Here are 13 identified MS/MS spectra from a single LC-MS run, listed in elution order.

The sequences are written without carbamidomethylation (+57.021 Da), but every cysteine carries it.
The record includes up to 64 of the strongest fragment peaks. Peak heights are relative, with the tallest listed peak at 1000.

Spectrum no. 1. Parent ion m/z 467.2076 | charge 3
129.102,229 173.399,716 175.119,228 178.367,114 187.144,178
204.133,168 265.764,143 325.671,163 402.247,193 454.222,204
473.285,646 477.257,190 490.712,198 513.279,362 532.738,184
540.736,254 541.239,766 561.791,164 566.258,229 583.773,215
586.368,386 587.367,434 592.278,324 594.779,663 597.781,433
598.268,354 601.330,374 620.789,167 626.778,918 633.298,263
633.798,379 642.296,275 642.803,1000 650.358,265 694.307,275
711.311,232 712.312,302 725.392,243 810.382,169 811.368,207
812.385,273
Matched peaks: y1 +R at 175.119; y9++ at 532.738; y10++ +M at 598.268; y11++ +G at 626.778; y11-CH4SO++ at 594.779
Rank 1: FGMDM(+15.99)GDRDIAR
How sure: fairly confident
Other possibilities: FGM(+15.99)DMGDRDIAR - doubtful
These differ only in where the modification sits.
Modifications: oxidation on M5
Cleavages seen: 4 of 11
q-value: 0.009
Protein: L-glyceraldehyde 3-phosphate reductase (gpr2, A0A0D8FTV8)

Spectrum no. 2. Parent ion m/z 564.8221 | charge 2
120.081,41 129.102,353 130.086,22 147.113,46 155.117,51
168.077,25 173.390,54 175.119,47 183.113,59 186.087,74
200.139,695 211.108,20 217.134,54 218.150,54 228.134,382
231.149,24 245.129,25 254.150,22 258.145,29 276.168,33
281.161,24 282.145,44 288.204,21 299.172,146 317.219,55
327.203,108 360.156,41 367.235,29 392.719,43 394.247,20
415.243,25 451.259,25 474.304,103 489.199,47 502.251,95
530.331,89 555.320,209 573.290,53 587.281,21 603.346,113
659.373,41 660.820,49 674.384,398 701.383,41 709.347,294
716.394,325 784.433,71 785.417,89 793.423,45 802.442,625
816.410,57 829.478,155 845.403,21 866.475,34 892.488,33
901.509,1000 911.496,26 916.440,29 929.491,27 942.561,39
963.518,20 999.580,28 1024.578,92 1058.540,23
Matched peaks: y1 +R at 175.119; y2 +I at 288.204; y4 +SV at 474.304; y5 +E at 603.346; y6 +A at 674.384; y7 +Q at 802.442; y8 +V at 901.509; y8++ at 451.259; b2 +NI at 228.134; b3 +V at 327.203; y7-H2O at 784.433; y7-NH3 at 785.417; y7-H2O++ at 392.719; b2-NH3 at 211.108; a2 at 200.139; internal VQA at 299.172
Rank 1: NIVQAESVIR
How sure: confident
Modifications: none
Cleavages seen: 7 of 9
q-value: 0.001
Protein: Acyl-coenzyme A thioesterase THEM4 (FEAC_08760, A0A0D8FYJ2)

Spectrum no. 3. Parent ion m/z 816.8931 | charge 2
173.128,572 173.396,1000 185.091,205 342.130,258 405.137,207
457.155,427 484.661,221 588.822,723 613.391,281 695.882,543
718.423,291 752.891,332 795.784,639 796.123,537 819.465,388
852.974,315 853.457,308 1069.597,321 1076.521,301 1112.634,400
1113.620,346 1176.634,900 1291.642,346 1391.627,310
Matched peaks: y7 at 718.423; y8 +T at 819.465; y11 +PM(+15.99)L at 1176.634; y11++ at 588.822; y12 +D at 1291.642; b3 +DPE at 342.130; b4 +D at 457.155; y11-CH4SO at 1112.634; a2 at 185.091
Rank 1: DPEDPM(+15.99)LTGSLNISK
How sure: fairly confident
Modifications: oxidation on M6
Cleavages seen: 4 of 14
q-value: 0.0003
Protein: Alanine dehydrogenase 1 (ald, A0A0D8FYF4)

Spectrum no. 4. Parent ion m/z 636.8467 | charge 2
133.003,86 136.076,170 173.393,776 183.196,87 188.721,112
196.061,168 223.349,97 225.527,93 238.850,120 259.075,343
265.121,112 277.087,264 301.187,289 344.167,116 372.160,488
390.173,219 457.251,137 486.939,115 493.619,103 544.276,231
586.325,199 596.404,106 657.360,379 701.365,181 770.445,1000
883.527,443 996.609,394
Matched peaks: y3 +GPK at 301.187; y5 +QD at 544.276; y6 +L at 657.360; y7 +L at 770.445; y8 +I at 883.527; y9 +L at 996.609; b2 +EM(+15.99) at 277.087; b3 +L at 390.173; b2-H2O at 259.075; b3-H2O at 372.160
Rank 1: EM(+15.99)LILLQDGPK
How sure: confident
Modifications: oxidation on M2
Cleavages seen: 6 of 10
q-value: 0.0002
Protein: Transcriptional regulator YqjI (yqjI, A0A0D8FT50)

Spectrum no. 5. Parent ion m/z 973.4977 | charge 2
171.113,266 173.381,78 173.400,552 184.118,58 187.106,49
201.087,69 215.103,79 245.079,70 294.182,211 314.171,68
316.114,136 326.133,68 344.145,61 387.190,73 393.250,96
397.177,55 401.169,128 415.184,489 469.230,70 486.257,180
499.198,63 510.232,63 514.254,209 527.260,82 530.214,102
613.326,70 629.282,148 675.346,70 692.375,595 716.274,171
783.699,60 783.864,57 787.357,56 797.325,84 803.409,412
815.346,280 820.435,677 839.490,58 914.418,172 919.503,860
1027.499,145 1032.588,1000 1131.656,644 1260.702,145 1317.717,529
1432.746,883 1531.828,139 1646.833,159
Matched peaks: y2 +FK at 294.182; y3 +V at 393.250; y6 +GNQ at 692.375; y7 +Q at 820.435; y8 +V at 919.503; y9 +L at 1032.588; y10 +V at 1131.656; y11 +E at 1260.702; y12 +G at 1317.717; y13 +D at 1432.746; y14 +V at 1531.828; y15 +D at 1646.833; b2 +VA at 171.113; b4 +ED at 415.184; b5 +V at 514.254; b6 +D at 629.282; b8 +GE at 815.346; b9 +V at 914.418; b10 +L at 1027.499; y6-NH3 at 675.346; y7-NH3 at 803.409; b4-H2O at 397.177; a4 at 387.190; a5 at 486.257; internal AE at 201.087; internal DV at 215.103; internal ED at 245.079; internal AED at 316.114; internal EDV-H2O at 326.133; internal EDV at 344.145; internal VDGE at 401.169
Rank 1: VAEDVDGEVLVQGNQVFK
How sure: confident
Modifications: none
Cleavages seen: 13 of 17
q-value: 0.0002
Protein: Long-chain-fatty-acid--CoA ligase (FEAC_01680, A0A0D8FYC7)

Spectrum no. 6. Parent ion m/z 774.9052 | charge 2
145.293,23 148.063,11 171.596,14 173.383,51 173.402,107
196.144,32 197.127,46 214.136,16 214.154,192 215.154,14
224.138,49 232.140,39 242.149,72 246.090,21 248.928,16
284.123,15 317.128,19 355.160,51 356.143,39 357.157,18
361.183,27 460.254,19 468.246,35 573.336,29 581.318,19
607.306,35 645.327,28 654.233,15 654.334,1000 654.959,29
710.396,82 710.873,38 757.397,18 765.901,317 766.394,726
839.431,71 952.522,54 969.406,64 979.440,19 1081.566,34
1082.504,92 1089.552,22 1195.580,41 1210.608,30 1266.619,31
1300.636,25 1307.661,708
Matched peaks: y2 +GR at 232.140; y3 +E at 361.183; y4 +V at 460.254; y5 +L at 573.336; y6 +H at 710.396; y8 +LE at 952.522; y9 +E at 1081.566; y10 +E at 1210.608; y11 +P at 1307.661; y11++ at 654.334; y12++ +I at 710.873; b2 +QI at 242.149; b4 +PE at 468.246; b9 at 1089.552; y11-H2O++ at 645.327; b2-H2O at 224.138; b11-NH3 at 1300.636; a2 at 214.154; precursor-H2O++ at 765.901; precursor-NH3++ at 766.394; internal PEE at 356.143
Rank 1: QIPEELEHLVEGR
How sure: confident
Modifications: none
Cleavages seen: 10 of 12
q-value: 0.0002
Protein: Phenylalanine--tRNA ligase beta subunit (pheT, A0A0D8FSR6)

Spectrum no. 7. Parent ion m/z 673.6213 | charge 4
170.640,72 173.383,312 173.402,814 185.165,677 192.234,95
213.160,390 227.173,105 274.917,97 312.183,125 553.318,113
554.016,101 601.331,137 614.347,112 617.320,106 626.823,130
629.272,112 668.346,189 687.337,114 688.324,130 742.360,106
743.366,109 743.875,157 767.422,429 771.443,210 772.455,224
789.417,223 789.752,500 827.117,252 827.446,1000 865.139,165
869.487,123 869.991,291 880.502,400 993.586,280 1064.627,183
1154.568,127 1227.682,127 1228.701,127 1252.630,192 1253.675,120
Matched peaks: y2 +HR at 312.183; y4 +QL at 553.318; y5 +D at 668.346; y6 +V at 767.422; y7 +L at 880.502; y8 +L at 993.586; y9 +A at 1064.627; y10 +Y at 1227.682; y10++ at 614.347; y16++ at 869.487; y22+++ at 789.417; y23+++ +L at 827.117; b2 +VL at 213.160; a2 at 185.165; y22+++ M+1 at 789.752
Rank 1: VLLGEAAHYPLSGGVYALLVDQLHR
How sure: fairly confident
Modifications: none
Cleavages seen: 11 of 24
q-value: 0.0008
Protein: Colanic acid/biofilm transcriptional regulator (FEAC_12430, A0A0D8FVD7)

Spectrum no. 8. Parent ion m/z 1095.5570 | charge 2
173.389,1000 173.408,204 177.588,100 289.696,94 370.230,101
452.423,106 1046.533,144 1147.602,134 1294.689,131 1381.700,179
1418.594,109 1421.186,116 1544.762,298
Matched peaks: y10 at 1046.533; y11 +T at 1147.602; y12 +F at 1294.689; y13 +S at 1381.700; y14 +Y at 1544.762
Rank 1: LAGYQIYSFTSATAELDALR
How sure: fairly confident
Modifications: none
Cleavages seen: 5 of 19
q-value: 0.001
Protein: Bacterial extracellular solute-binding protein (FEAC_15970, A0A0D8FTR0)

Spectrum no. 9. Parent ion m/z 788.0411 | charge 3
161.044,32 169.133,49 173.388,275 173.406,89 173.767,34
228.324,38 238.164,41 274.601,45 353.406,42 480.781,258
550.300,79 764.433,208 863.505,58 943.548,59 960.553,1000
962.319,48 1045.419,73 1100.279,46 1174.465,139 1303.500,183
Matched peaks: y4 at 550.300; y6 +TI at 764.433; y7 +V at 863.505; y8 +P at 960.553; y8++ at 480.781; b9 at 1045.419; b10 +E at 1174.465; b11 +E at 1303.500
Rank 1: VIDWDGDDEEEVPVTIFVER
How sure: fairly confident
Modifications: none
Cleavages seen: 7 of 19
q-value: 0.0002
Protein: GTPase Era (era, A0A0D8FRS9)

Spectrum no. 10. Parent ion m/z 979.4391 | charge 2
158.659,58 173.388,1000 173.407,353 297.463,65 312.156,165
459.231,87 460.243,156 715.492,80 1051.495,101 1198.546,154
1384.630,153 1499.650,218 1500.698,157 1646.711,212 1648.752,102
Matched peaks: y4 at 460.243; y9 at 1051.495; y10 +F at 1198.546; y12 +DA at 1384.630; y13 +D at 1499.650; y14 +F at 1646.711; b3 +DPV at 312.156; b4 +F at 459.231
Rank 1: DPVFDDAFAEYLDPTDK
How sure: fairly confident
Modifications: none
Cleavages seen: 6 of 16
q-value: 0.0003
Protein: Transglutaminase-like superfamily protein (FEAC_01610, A0A0D8FYK6)

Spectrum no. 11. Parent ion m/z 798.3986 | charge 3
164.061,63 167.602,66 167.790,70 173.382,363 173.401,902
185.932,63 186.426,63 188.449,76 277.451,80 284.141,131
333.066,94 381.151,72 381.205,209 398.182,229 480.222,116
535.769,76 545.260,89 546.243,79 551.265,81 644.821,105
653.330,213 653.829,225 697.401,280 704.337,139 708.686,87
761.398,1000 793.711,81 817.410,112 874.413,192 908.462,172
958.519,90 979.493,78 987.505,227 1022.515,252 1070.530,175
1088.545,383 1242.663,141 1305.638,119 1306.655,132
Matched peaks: y4 at 480.222; y5 +A at 551.265; y7 +PL at 761.398; y7++ at 381.205; y8 +F at 908.462; y9 +N at 1022.515; y11 +PW at 1305.638; y11++ at 653.330; b8 at 874.413; b9 +I at 987.505; b10 +T at 1088.545; y7-CH4SO at 697.401; y11-NH3++ at 644.821; b10-H2O at 1070.530; internal PW at 284.141; internal PWN at 398.182; y11++ M+1 at 653.829
Rank 1: SPVGPCYLITPWNFPLAM(+15.99)GTR
How sure: fairly confident
Modifications: oxidation on M18
Cleavages seen: 8 of 20
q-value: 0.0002
Protein: Succinate-semialdehyde dehydrogenase [NADP(+)] GabD (gabD2, A0A0D8FTL2)

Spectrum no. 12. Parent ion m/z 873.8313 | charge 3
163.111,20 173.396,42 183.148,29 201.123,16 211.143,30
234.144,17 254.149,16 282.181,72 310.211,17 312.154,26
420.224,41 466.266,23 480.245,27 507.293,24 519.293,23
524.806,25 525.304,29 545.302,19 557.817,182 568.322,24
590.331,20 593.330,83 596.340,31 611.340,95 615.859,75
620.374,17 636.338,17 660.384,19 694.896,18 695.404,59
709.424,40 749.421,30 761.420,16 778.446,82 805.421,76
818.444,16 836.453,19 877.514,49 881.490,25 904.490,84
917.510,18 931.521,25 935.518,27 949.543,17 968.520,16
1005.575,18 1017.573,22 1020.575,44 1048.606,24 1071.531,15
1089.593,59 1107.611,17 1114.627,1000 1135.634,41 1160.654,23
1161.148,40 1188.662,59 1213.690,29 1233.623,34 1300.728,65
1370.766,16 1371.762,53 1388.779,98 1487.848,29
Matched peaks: y2 +SK at 234.144; y3 +W at 420.224; y4 +V at 519.293; y5 +A at 590.331; y7 +SQ at 805.421; y8 +V at 904.490; y9 +I at 1017.573; y10 +P at 1114.627; y10++ at 557.817; y11 +V at 1213.690; y12 +S at 1300.728; y13 +A at 1371.762; y22++ at 1160.654; b2 +LS at 201.123; b6 at 611.340; b9 +PLN at 935.518; b10 +L at 1048.606; b11 +S at 1135.634; b3-H2O at 282.181; b6-H2O at 593.330; b9-H2O at 917.510; b14-H2O at 1388.779; b15-H2O at 1487.848; internal PL-CO at 183.148; internal PL at 211.143; internal VPL at 310.211; internal VPD at 312.154; internal PLNLS at 525.304; internal PIVSQA at 596.340; internal PDVPLN at 636.338; y22++ M+1 at 1161.148
Rank 1: LSVPDVPLNLSLASVPIVSQAVWSK
How sure: confident
Modifications: none
Cleavages seen: 17 of 24
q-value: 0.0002
Protein: Oligopeptide-binding protein AppA (appA2, A0A0D8FSY8)

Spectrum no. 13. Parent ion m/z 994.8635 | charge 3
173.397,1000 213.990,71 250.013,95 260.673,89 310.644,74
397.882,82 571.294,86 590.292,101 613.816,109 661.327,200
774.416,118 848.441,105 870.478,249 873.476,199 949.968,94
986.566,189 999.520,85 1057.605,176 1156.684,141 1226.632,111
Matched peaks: y5 at 590.292; y6 +A at 661.327; y7 +L at 774.416; y8 +V at 873.476; y9 +L at 986.566; y10 +A at 1057.605; y11 +V at 1156.684; b8 at 870.478; b12 at 1226.632; b12++ at 613.816; b17++ at 848.441; y20-H2O++ at 999.520
Rank 1: ERTDVVAVPAMGVVAEAMVALVLANEATR
How sure: fairly confident
Modifications: none
Cleavages seen: 10 of 28
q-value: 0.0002
Protein: Chorismate synthase (aroC, A0A0D8FU65)

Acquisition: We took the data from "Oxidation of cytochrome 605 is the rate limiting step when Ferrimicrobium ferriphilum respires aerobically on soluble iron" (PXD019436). Source species: Ferrimicrobium acidiphilum DSM 19497. Conditions of this sample: run type: fraction series; strain: DSM 19497; material: cells; fraction: basic reverse phase fraction 07. The enzyme used for digestion was trypsin. Instrument = Orbitrap Fusion; fragmentation = HCD.